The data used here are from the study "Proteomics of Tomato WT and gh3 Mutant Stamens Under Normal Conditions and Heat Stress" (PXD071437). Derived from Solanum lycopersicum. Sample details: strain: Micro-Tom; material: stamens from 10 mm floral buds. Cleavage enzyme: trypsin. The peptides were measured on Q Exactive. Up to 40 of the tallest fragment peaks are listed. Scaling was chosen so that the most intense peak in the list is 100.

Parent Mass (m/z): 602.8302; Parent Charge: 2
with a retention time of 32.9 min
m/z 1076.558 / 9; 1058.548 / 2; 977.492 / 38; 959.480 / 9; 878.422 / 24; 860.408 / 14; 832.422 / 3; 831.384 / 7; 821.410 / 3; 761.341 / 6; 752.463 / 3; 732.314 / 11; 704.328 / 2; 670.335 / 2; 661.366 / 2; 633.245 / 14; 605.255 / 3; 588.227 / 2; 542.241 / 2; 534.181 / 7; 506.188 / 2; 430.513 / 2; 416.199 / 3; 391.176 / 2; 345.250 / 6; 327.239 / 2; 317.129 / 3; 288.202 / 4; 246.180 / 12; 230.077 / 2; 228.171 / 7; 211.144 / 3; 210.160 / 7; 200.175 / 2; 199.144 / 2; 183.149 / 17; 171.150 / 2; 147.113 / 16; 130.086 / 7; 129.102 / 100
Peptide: KVVGC(+57.02)GC(+57.02)VVVK [99%]
Molecular formula: C51H93N15O14S2
Calculated mass: 1203.6468 Da
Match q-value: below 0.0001
Labelled peaks: [(129.102, "y1-H2O"), (130.086, "y1-NH3"), (147.113, "y1"), (171.150, "int. VV-CO"), (199.144, "int. VV"), (200.175, "a2"), (210.160, "b2-H2O"), (211.144, "b2-NH3"), (228.171, "b2"), (246.180, "y2"), (317.129, "int. VGC(+57.02)"), (327.239, "b3"), (345.250, "y3"), (416.199, "int. VVGC(+57.02)"), (661.366, "y6"), (761.341, "b7"), (832.422, "a8"), (860.408, "b8"), (878.422, "y8"), (959.480, "b9"), (977.492, "y9"), (1058.548, "b10"), (1076.558, "y10")]